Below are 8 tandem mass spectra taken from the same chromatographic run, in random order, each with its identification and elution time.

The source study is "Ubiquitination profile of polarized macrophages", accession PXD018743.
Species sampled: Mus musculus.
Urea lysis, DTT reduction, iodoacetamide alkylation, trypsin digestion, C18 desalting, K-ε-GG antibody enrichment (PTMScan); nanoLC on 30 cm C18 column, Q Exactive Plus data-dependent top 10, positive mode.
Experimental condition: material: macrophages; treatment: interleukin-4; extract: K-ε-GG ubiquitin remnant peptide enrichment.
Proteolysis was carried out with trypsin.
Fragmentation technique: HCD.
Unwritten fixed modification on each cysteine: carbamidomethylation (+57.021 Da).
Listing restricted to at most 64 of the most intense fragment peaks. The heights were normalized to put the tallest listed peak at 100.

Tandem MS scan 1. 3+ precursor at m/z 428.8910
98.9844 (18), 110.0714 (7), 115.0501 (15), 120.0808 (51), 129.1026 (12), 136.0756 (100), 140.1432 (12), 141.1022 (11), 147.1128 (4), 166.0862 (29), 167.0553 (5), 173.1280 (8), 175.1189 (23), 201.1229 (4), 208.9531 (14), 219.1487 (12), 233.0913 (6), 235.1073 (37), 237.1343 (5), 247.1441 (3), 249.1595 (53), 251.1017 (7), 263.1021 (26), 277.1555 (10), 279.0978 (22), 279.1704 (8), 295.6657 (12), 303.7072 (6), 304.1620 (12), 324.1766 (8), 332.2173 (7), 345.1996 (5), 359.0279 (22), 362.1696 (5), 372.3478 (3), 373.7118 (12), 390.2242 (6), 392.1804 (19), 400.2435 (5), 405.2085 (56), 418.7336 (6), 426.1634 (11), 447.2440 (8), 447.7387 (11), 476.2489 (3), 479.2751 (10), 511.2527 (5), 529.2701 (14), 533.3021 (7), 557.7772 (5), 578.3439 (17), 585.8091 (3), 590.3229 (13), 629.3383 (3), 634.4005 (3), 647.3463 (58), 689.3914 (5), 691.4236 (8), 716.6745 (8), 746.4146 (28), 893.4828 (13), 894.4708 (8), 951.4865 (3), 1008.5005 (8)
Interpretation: LYDFVK(gg)TER
Confidence: confident
Runners-up: none in contention
Assignments:
98.9844 18 ?
110.0714 7 ?
115.0501 15 ?
120.0808 51 Imm-F
129.1026 12 ?
136.0756 100 Imm-Y
140.1432 12 ?
141.1022 11 ?
147.1128 4 ?
166.0862 29 ?
167.0553 5 ?
173.1280 8 ?
175.1189 23 y1
201.1229 4 ?
208.9531 14 ?
219.1487 12 internal FV-CO
233.0913 6 ?
235.1073 37 internal DF-CO
237.1343 5 ?
247.1441 3 internal FV
249.1595 53 a2
251.1017 7 internal YD-CO
263.1021 26 internal DF
277.1555 10 b2
279.0978 22 internal YD
279.1704 8 ?
295.6657 12 ?
303.7072 6 ?
304.1620 12 y2
324.1766 8 y4²⁺
332.2173 7 ?
345.1996 5 ?
359.0279 22 ?
362.1696 5 internal DFV
372.3478 3 ?
373.7118 12 y5²⁺
390.2242 6 ?
392.1804 19 b3
400.2435 5 ?
405.2085 56 y3
418.7336 6 ?
426.1634 11 internal YDF
447.2440 8 y6²⁺
447.7387 11 ?
476.2489 3 ?
479.2751 10 ?
511.2527 5 ?
529.2701 14 ?
533.3021 7 ?
557.7772 5 ?
578.3439 17 ?
585.8091 3 ?
590.3229 13 ?
629.3383 3 y4-H2O
634.4005 3 ?
647.3463 58 y4
689.3914 5 ?
691.4236 8 ?
716.6745 8 ?
746.4146 28 y5
893.4828 13 y6
894.4708 8 ?
951.4865 3 ?
1008.5005 8 y7
RT (min): 45.0

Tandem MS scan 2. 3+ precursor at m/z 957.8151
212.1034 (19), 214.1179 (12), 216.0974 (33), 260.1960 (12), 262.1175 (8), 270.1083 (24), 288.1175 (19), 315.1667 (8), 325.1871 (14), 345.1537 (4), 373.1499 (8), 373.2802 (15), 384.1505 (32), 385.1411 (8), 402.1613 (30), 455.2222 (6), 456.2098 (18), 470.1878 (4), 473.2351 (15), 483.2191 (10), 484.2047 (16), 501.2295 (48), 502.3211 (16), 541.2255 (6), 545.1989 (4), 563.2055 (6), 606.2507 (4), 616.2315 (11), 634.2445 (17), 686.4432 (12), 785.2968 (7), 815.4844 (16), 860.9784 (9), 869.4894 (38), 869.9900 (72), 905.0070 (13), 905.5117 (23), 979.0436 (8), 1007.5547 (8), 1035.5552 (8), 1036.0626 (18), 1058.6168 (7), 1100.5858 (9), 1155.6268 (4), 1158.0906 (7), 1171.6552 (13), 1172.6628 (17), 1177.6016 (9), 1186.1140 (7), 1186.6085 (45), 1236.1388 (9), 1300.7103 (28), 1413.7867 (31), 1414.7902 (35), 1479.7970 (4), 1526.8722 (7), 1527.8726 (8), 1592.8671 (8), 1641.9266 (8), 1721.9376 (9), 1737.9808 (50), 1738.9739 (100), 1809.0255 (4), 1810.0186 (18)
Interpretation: DATNVGDEGGFAPNILENK(gg)EALELLK
Confidence: confident
Runners-up: none in contention
Assignments:
212.1034 19 internal PN
214.1179 12 internal NV
216.0974 33 internal TN
260.1960 12 y2
262.1175 8 internal GGF
270.1083 24 b3-H2O
288.1175 19 b3
315.1667 8 internal TNV
325.1871 14 internal PNI
345.1537 4 ?
373.1499 8 ?
373.2802 15 y3
384.1505 32 b4-H2O
385.1411 8 ?
402.1613 30 b4
455.2222 6 ?
456.2098 18 ?
470.1878 4 ?
473.2351 15 a5
483.2191 10 b5-H2O
484.2047 16 b5-NH3
501.2295 48 b5
502.3211 16 y4
541.2255 6 b6-NH3
545.1989 4 ?
563.2055 6 ?
606.2507 4 ?
616.2315 11 ?
634.2445 17 ?
686.4432 12 y6
785.2968 7 b8-NH3
815.4844 16 y7
860.9784 9 y14-NH3²⁺
869.4894 38 y14²⁺
869.9900 72 y14²⁺ M+1
905.0070 13 y15²⁺
905.5117 23 y15²⁺ M+1
979.0436 8 ?
1007.5547 8 ?
1035.5552 8 y18²⁺
1036.0626 18 y18²⁺ M+1
1058.6168 7 ?
1100.5858 9 ?
1155.6268 4 ?
1158.0906 7 ?
1171.6552 13 y9
1172.6628 17 y9 M+1
1177.6016 9 y21-NH3²⁺
1186.1140 7 y21²⁺
1186.6085 45 ?
1236.1388 9 ?
1300.7103 28 y10
1413.7867 31 y11
1414.7902 35 y11 M+1
1479.7970 4 ?
1526.8722 7 y12
1527.8726 8 y12 M+1
1592.8671 8 ?
1641.9266 8 ?
1721.9376 9 ?
1737.9808 50 y14
1738.9739 100 y14 M+1
1809.0255 4 y15
1810.0186 18 ?
RT (min): 77.4

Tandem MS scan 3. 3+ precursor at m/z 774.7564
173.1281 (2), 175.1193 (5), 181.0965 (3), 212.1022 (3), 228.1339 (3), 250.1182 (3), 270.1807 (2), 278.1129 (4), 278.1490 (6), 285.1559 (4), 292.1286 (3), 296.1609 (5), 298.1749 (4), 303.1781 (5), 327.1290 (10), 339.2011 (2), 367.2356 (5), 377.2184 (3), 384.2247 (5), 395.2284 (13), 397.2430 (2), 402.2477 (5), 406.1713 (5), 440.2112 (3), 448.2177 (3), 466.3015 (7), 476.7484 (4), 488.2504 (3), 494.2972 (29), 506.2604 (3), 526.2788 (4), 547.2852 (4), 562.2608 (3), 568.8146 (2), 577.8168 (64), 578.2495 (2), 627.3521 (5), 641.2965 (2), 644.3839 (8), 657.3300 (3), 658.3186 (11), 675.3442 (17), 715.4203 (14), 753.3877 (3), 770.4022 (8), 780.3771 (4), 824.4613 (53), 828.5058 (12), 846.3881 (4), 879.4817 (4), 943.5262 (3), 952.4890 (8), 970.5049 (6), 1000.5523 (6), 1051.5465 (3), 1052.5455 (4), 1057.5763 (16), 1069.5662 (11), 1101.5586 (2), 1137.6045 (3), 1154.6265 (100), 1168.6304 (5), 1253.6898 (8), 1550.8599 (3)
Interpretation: VGINYQPPTVVPGGDLAK(gg)VQR
Confidence: confident
Runners-up: none in contention
Assignments:
173.1281 2 ?
175.1193 5 y1
181.0965 3 ?
212.1022 3 internal PGG
228.1339 3 internal IN
250.1182 3 internal NY-CO
270.1807 2 b3
278.1129 4 internal NY
278.1490 6 internal PPT-H2O
285.1559 4 internal GIN
292.1286 3 internal YQ
296.1609 5 internal PPT
298.1749 4 internal PTV
303.1781 5 y2
327.1290 10 internal PGGD
339.2011 2 ?
367.2356 5 ?
377.2184 3 ?
384.2247 5 b4
395.2284 13 internal PPTV
397.2430 2 internal PTVV
402.2477 5 y3
406.1713 5 internal NYQ
440.2112 3 internal PGGDL
448.2177 3 internal GINY
466.3015 7 ?
476.7484 4 ?
488.2504 3 ?
494.2972 29 internal PPTVV
506.2604 3 ?
526.2788 4 ?
547.2852 4 b5
562.2608 3 ?
568.8146 2 y10-H2O²⁺
577.8168 64 y10²⁺
578.2495 2 ?
627.3521 5 y11²⁺
641.2965 2 ?
644.3839 8 y4
657.3300 3 b6-H2O
658.3186 11 b6-NH3
675.3442 17 b6
715.4203 14 y5
753.3877 3 ?
770.4022 8 ?
780.3771 4 ?
824.4613 53 y15²⁺
828.5058 12 y6
846.3881 4 ?
879.4817 4 y16-H2O²⁺
943.5262 3 y7
952.4890 8 b9-H2O
970.5049 6 b9
1000.5523 6 y8
1051.5465 3 b10-H2O
1052.5455 4 b10-NH3
1057.5763 16 y9
1069.5662 11 b10
1101.5586 2 ?
1137.6045 3 y10-NH3
1154.6265 100 y10
1168.6304 5 b11
1253.6898 8 y11
1550.8599 3 y14
RT (min): 57.0

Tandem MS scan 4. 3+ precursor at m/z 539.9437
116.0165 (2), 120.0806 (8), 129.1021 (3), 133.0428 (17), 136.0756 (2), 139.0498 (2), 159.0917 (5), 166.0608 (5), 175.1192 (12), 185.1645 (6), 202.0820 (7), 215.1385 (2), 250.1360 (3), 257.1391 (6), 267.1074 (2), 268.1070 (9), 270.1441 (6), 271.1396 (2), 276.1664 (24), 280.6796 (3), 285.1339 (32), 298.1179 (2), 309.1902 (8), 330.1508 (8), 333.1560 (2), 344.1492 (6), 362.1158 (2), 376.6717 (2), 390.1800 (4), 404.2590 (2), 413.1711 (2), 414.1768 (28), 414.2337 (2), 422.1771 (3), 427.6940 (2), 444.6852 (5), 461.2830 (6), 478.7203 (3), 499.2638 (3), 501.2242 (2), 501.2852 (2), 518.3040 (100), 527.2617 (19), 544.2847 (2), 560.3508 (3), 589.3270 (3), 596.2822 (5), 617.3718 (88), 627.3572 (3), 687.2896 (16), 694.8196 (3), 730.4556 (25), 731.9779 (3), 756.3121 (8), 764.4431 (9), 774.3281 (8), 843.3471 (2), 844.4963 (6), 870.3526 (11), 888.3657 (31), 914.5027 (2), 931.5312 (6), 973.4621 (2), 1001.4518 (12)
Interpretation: FHEICSNLVK(gg)TR
Confidence: confident
Runners-up: none in contention
Assignments:
116.0165 2 ?
120.0806 8 Imm-F
129.1021 3 ?
133.0428 17 Imm-C(cam)
136.0756 2 ?
139.0498 2 ?
159.0917 5 ?
166.0608 5 ?
175.1192 12 y1
185.1645 6 ?
202.0820 7 internal SN
215.1385 2 ?
250.1360 3 ?
257.1391 6 a2
267.1074 2 internal HE
268.1070 9 ?
270.1441 6 ?
271.1396 2 ?
276.1664 24 y2
280.6796 3 ?
285.1339 32 b2
298.1179 2 ?
309.1902 8 y4²⁺
330.1508 8 ?
333.1560 2 ?
344.1492 6 b5²⁺
362.1158 2 ?
376.6717 2 ?
390.1800 4 ?
404.2590 2 ?
413.1711 2 ?
414.1768 28 b3
414.2337 2 internal SNLV
422.1771 3 ?
427.6940 2 ?
444.6852 5 b7²⁺
461.2830 6 ?
478.7203 3 ?
499.2638 3 a4
501.2242 2 b8²⁺
501.2852 2 ?
518.3040 100 y3
527.2617 19 b4
544.2847 2 ?
560.3508 3 ?
589.3270 3 ?
596.2822 5 ?
617.3718 88 y4
627.3572 3 ?
687.2896 16 b5
694.8196 3 ?
730.4556 25 y5
731.9779 3 ?
756.3121 8 b6-H2O
764.4431 9 ?
774.3281 8 b6
843.3471 2 ?
844.4963 6 y6
870.3526 11 b7-H2O
888.3657 31 b7
914.5027 2 y7-NH3
931.5312 6 y7
973.4621 2 ?
1001.4518 12 b8
RT (min): 37.8

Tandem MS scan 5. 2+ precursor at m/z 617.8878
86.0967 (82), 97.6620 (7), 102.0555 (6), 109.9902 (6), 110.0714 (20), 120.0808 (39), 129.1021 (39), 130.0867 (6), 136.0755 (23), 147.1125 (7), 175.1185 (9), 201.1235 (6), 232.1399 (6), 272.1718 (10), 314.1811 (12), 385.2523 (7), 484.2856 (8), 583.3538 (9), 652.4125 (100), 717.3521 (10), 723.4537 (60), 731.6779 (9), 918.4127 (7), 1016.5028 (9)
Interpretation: VGLK(gg)APGIIPR
Confidence: probable
Runners-up: none in contention
Assignments:
86.0967 82 Imm-L/I
97.6620 7 ?
102.0555 6 ?
109.9902 6 ?
110.0714 20 ?
120.0808 39 ?
129.1021 39 a2
130.0867 6 ?
136.0755 23 ?
147.1125 7 ?
175.1185 9 y1
201.1235 6 ?
232.1399 6 ?
272.1718 10 y2
314.1811 12 internal K(gg)A
385.2523 7 y3
484.2856 8 internal GLK(gg)A
583.3538 9 b5
652.4125 100 y6
717.3521 10 ?
723.4537 60 y7
731.6779 9 ?
918.4127 7 ?
1016.5028 9 ?
RT (min): 47.9

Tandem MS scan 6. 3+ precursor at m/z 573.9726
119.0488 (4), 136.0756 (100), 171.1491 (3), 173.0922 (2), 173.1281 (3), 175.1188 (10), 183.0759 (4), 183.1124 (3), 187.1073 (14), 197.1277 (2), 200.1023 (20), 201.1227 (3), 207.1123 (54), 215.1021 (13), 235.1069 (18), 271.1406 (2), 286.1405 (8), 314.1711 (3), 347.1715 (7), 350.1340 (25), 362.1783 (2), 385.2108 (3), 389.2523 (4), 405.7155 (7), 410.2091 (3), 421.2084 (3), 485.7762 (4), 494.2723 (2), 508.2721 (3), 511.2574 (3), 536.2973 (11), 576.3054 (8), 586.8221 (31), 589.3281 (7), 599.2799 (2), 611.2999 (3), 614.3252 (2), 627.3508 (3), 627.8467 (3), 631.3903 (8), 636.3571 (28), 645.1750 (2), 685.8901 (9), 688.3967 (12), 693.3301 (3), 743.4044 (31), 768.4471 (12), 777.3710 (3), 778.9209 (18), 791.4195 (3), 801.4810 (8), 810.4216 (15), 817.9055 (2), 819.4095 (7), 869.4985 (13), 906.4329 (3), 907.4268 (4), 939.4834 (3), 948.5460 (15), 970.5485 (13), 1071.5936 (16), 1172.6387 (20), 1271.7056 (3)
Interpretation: YADVVTTTTHK(gg)TLR
Confidence: confident
Runners-up: none in contention
Assignments:
119.0488 4 ?
136.0756 100 Imm-Y
171.1491 3 ?
173.0922 2 ?
173.1281 3 internal VT-CO
175.1188 10 y1
183.0759 4 ?
183.1124 3 internal VT-H2O
187.1073 14 internal DV-CO
197.1277 2 ?
200.1023 20 ?
201.1227 3 internal VT
207.1123 54 a2
215.1021 13 internal DV
235.1069 18 b2
271.1406 2 ?
286.1405 8 internal ADV
314.1711 3 internal DVV
347.1715 7 ?
350.1340 25 b3
362.1783 2 ?
385.2108 3 internal ADVV
389.2523 4 y3
405.7155 7 ?
410.2091 3 ?
421.2084 3 ?
485.7762 4 y7²⁺
494.2723 2 ?
508.2721 3 ?
511.2574 3 ?
536.2973 11 y8²⁺
576.3054 8 ?
586.8221 31 y9²⁺
589.3281 7 ?
599.2799 2 ?
611.2999 3 ?
614.3252 2 ?
627.3508 3 y10-H2O²⁺
627.8467 3 y10-NH3²⁺
631.3903 8 y4
636.3571 28 y10²⁺
645.1750 2 ?
685.8901 9 y11²⁺
688.3967 12 ?
693.3301 3 ?
743.4044 31 y12²⁺
768.4471 12 y5
777.3710 3 ?
778.9209 18 y13²⁺
791.4195 3 ?
801.4810 8 ?
810.4216 15 ?
817.9055 2 ?
819.4095 7 ?
869.4985 13 y6
906.4329 3 ?
907.4268 4 ?
939.4834 3 ?
948.5460 15 ?
970.5485 13 y7
1071.5936 16 y8
1172.6387 20 y9
1271.7056 3 y10
RT (min): 36.2

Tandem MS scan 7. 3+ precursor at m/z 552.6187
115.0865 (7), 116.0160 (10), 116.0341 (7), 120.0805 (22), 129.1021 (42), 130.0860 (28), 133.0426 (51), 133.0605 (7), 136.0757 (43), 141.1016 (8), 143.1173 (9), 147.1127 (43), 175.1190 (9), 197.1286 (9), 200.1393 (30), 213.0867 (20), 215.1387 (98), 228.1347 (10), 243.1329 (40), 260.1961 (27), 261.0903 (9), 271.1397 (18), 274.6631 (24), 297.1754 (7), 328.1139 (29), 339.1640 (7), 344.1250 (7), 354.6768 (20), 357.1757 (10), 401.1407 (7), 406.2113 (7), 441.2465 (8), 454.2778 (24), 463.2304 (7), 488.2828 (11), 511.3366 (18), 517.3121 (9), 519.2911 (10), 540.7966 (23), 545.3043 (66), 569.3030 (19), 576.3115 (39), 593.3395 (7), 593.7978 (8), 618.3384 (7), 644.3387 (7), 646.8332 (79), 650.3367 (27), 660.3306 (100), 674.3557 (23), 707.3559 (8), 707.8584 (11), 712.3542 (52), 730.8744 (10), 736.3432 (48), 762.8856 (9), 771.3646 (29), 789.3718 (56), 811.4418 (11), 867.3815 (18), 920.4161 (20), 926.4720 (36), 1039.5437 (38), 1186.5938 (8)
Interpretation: LENLM(ox)LDK(gg)DGHIK
Confidence: confident
Runners-up: none in contention
Assignments:
115.0865 7 ?
116.0160 10 ?
116.0341 7 ?
120.0805 22 ?
129.1021 42 y1-H2O
130.0860 28 y1-NH3
133.0426 51 ?
133.0605 7 ?
136.0757 43 ?
141.1016 8 ?
143.1173 9 ?
147.1127 43 y1
175.1190 9 ?
197.1286 9 ?
200.1393 30 ?
213.0867 20 ?
215.1387 98 a2
228.1347 10 ?
243.1329 40 b2
260.1961 27 y2
261.0903 9 ?
271.1397 18 ?
274.6631 24 ?
297.1754 7 ?
328.1139 29 ?
339.1640 7 b3-H2O
344.1250 7 ?
354.6768 20 ?
357.1757 10 b3
401.1407 7 ?
406.2113 7 ?
441.2465 8 ?
454.2778 24 y4
463.2304 7 ?
488.2828 11 ?
511.3366 18 ?
517.3121 9 ?
519.2911 10 ?
540.7966 23 ?
545.3043 66 ?
569.3030 19 y5
576.3115 39 ?
593.3395 7 ?
593.7978 8 y9²⁺
618.3384 7 y10-CH4SO²⁺
644.3387 7 ?
646.8332 79 ?
650.3367 27 y10²⁺
660.3306 100 ?
674.3557 23 ?
707.3559 8 y11²⁺
707.8584 11 y11²⁺ M+1
712.3542 52 ?
730.8744 10 ?
736.3432 48 ?
762.8856 9 y12-H2O²⁺
771.3646 29 ?
789.3718 56 ?
811.4418 11 y6
867.3815 18 ?
920.4161 20 ?
926.4720 36 y7
1039.5437 38 y8
1186.5938 8 y9
RT (min): 40.6

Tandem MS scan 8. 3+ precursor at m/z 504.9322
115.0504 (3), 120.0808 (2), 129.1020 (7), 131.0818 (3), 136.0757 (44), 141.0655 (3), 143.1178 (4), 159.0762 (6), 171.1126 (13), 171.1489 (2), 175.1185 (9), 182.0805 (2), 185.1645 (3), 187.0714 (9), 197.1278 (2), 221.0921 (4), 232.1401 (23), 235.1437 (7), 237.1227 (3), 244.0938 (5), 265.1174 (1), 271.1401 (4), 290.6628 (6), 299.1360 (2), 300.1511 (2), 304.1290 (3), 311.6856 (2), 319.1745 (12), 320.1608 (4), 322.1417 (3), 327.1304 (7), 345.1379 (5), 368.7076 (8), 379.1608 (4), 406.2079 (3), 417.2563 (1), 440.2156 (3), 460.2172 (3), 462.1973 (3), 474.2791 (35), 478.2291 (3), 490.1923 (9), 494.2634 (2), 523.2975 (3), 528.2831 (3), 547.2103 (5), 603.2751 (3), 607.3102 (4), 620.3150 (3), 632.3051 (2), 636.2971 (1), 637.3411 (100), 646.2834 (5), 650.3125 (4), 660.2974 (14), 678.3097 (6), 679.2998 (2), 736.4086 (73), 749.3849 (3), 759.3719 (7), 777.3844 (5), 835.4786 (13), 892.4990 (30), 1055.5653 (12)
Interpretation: IGEGTYGVVYK(gg)GR
Confidence: confident
Runners-up: none in contention
Assignments:
115.0504 3 ?
120.0808 2 ?
129.1020 7 ?
131.0818 3 internal GT-CO
136.0757 44 Imm-Y
141.0655 3 internal GT-H2O
143.1178 4 a2
159.0762 6 internal GT
171.1126 13 b2
171.1489 2 ?
175.1185 9 y1
182.0805 2 ?
185.1645 3 ?
187.0714 9 internal GE
197.1278 2 ?
221.0921 4 internal YG
232.1401 23 y2
235.1437 7 ?
237.1227 3 internal TY-CO
244.0938 5 internal GEG
265.1174 1 internal TY
271.1401 4 ?
290.6628 6 ?
299.1360 2 ?
300.1511 2 b3
304.1290 3 internal GTY-H2O
311.6856 2 ?
319.1745 12 y4²⁺
320.1608 4 internal YGV
322.1417 3 internal GTY
327.1304 7 ?
345.1379 5 internal GEGT
368.7076 8 y5²⁺
379.1608 4 internal GTYG
406.2079 3 internal YK(gg)
417.2563 1 ?
440.2156 3 b5-H2O
460.2172 3 ?
462.1973 3 ?
474.2791 35 y3
478.2291 3 ?
490.1923 9 ?
494.2634 2 ?
523.2975 3 ?
528.2831 3 y8²⁺
547.2103 5 ?
603.2751 3 b6-H2O
607.3102 4 ?
620.3150 3 y4-NH3
632.3051 2 ?
636.2971 1 ?
637.3411 100 y4
646.2834 5 ?
650.3125 4 a7
660.2974 14 b7-H2O
678.3097 6 b7
679.2998 2 ?
736.4086 73 y5
749.3849 3 a8
759.3719 7 b8-H2O
777.3844 5 b8
835.4786 13 y6
892.4990 30 y7
1055.5653 12 y8
RT (min): 41.1